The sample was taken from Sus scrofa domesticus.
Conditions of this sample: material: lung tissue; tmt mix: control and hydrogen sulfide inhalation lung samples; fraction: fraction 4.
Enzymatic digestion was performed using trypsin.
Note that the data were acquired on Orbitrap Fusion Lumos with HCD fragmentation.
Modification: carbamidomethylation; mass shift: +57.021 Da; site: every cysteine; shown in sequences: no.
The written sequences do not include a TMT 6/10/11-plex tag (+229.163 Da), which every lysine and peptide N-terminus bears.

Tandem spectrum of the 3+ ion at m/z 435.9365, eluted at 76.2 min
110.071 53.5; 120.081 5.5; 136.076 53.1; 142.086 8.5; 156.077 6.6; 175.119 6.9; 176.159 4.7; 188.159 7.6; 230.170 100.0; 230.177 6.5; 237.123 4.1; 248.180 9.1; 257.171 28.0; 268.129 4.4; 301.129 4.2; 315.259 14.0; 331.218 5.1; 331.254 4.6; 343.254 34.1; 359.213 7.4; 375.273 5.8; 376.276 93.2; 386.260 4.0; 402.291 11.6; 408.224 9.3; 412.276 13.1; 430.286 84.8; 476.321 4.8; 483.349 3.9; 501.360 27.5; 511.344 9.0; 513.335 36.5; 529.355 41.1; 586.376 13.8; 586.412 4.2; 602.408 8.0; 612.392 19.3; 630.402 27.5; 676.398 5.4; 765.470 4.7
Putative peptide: LSVTYHK
Match confidence: 99%
PTMs: only the fixed ones
Chemical formula: C55[13C]8H102N12[15N]2O15
Precursor mass error: +1.4 ppm
Cleavages seen: 6 of 6
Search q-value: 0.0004
Precursor neutral mass: 1304.788 Da
Order taken from the database: none
Matched peaks: imm H = 110.071; imm Y = 136.076; whole tag = 230.170; y2(2+) = 257.171; internal YH = 301.129; a1 = 315.259; b1 = 343.254; y1 = 376.276; a2 = 402.291; b2-18 = 412.276; b2 = 430.286; a3 = 501.360; b3-18 = 511.344; y2 = 513.335; b3 = 529.355; a4 = 602.408; b4-18 = 612.392; b4 = 630.402; y3 = 676.398